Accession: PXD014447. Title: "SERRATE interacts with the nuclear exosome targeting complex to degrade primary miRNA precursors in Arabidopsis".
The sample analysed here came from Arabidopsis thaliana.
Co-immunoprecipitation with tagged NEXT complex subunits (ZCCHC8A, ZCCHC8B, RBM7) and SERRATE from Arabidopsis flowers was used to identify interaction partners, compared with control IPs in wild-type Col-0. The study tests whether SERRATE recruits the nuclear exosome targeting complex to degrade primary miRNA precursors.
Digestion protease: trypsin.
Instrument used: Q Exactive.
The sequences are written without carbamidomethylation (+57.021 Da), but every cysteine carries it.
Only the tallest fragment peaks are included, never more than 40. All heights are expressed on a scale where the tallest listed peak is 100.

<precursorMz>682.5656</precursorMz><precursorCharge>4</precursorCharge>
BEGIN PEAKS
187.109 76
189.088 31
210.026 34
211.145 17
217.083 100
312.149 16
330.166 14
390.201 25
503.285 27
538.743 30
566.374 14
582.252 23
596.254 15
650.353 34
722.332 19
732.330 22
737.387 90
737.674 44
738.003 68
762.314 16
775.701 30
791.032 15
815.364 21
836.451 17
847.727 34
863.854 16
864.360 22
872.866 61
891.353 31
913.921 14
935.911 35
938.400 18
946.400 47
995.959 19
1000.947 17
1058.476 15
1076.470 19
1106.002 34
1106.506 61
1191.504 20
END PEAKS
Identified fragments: y6 (737.387), b16^2 (872.866), b17^2 (946.400), y5 (650.353), y4 (503.285), y3 (390.201), b16^3 (582.252), b16-17^2 (864.360), y7 (836.451), b16-18^2 (863.854), b6^2 (312.149)
Putative peptide: DNKAGHDYDGGRDLDDFVSFINEK, 90%
PTMs: none; Chemical formula: C117H171N33O43; Precursor error: +4.6 ppm; Matched intensity: 30%; Bonds covered: 7 of 23